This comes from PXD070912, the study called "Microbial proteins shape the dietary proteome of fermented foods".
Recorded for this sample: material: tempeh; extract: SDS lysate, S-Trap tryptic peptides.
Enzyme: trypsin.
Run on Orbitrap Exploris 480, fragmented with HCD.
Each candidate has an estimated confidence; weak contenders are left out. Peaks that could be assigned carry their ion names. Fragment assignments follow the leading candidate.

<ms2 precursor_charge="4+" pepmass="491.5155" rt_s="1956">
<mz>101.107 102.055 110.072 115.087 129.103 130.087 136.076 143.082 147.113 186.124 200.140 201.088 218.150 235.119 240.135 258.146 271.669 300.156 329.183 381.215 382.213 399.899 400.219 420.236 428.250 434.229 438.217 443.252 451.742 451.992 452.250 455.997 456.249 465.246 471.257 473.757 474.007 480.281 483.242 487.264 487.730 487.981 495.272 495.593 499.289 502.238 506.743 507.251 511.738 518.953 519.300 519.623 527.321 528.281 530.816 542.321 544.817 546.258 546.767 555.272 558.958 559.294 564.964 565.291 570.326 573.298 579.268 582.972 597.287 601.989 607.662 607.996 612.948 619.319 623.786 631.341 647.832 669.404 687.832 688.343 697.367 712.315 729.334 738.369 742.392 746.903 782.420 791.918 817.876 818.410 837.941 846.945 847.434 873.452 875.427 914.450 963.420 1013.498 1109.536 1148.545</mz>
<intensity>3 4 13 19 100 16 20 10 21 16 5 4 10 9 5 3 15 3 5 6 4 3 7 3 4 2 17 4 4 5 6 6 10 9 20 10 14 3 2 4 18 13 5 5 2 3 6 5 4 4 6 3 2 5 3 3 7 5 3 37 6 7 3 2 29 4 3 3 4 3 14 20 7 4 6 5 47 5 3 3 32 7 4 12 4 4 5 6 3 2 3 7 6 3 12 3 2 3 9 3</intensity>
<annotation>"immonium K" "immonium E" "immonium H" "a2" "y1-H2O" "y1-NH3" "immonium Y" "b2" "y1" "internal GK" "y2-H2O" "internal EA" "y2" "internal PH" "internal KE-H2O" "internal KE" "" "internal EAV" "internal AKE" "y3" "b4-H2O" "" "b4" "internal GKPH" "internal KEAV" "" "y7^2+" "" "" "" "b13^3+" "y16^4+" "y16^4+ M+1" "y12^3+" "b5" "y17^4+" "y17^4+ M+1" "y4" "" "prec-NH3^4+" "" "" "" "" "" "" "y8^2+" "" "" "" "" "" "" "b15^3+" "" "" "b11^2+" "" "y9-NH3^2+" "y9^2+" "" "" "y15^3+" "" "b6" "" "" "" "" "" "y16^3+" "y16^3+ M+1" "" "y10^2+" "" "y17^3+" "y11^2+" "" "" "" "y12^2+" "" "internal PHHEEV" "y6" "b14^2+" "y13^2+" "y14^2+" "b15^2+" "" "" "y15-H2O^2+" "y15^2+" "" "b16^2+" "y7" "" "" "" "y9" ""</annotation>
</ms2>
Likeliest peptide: AAKEAVVGKPHHEEVYAK 99%
Calculated monoisotopic mass: 1962.0323 Da
Bonds covered: 17 of 17
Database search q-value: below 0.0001
Neutral mass: 1962.033 Da